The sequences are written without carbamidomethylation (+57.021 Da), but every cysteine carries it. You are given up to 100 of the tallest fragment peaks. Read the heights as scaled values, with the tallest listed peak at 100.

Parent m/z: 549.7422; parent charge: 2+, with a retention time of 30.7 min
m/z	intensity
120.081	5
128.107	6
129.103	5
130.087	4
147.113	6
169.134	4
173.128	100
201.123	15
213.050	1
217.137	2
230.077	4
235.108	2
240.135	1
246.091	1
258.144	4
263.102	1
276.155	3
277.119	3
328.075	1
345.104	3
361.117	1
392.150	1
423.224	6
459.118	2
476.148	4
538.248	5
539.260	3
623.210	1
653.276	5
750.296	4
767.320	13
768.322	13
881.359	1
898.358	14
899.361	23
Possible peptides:
#1 SLMNDDFEK (prob. 99%)
Modifications: none; Monoisotopic mass: 1097.4699 Da; Mass error: -0.1 ppm; Protein: Protein kinase C and casein kinase substrate in neurons protein 2 (PACSIN2, Q9UNF0); Protein positions: 103-111; Measured neutral mass: 1097.470 Da; Order not fixed by the main ion series: S1-L2
Peak identities: a2 (173.13) | b2 (201.12) | y7 (898.36) | y6 (767.32) | y1 (147.11) | y3 (423.22) | y4 (538.25) | y5 (653.28) | y1-H2O (129.10) | imm. F (120.08) | ND internal (230.08) | y2-H2O (258.14) | y1-NH3 (130.09) | y6-NH3 (750.30) | MNDD internal (476.15) | y2 (276.16) | NDD internal (345.10) | FE internal (277.12) | DF-CO internal (235.11) | DF internal (263.10) | MND internal (361.12) | MN internal (246.09)

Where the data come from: Sample species: Homo sapiens. Fragmentation = HCD.